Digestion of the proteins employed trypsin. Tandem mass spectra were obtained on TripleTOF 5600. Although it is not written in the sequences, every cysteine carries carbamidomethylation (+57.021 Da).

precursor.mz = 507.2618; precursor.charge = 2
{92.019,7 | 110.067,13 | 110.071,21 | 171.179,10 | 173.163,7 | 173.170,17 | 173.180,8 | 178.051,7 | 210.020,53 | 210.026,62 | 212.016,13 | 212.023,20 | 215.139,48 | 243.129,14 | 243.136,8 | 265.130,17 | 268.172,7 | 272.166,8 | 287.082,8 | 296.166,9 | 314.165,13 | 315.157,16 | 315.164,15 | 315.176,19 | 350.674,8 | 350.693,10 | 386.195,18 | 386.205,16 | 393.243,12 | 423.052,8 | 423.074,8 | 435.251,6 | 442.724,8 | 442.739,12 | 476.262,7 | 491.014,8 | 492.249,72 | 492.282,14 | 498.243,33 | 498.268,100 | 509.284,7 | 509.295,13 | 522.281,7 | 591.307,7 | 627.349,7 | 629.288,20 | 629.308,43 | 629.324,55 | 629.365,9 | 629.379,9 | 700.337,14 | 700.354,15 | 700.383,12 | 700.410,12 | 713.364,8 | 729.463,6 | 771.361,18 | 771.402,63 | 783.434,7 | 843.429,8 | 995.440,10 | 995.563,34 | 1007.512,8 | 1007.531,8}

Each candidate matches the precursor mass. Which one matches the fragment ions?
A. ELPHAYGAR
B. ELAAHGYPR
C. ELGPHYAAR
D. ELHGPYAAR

Candidate B: ELAAHGYPR. Per candidate, the matched b and y ions number 4 for A, 10 for B, 4 for C and 4 for D.

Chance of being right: 98%
Identified fragments: 110.07: H immonium | 215.14: a2 | 243.14: b2 | 272.17: y2 | 296.17: b3-H2O | 314.17: b3 | 315.16: y5++ | 350.67: y6++ | 386.20: y7++ | 442.74: y8++ | 492.25: y4 | 629.31: y5 | 700.35: y6 | 771.40: y7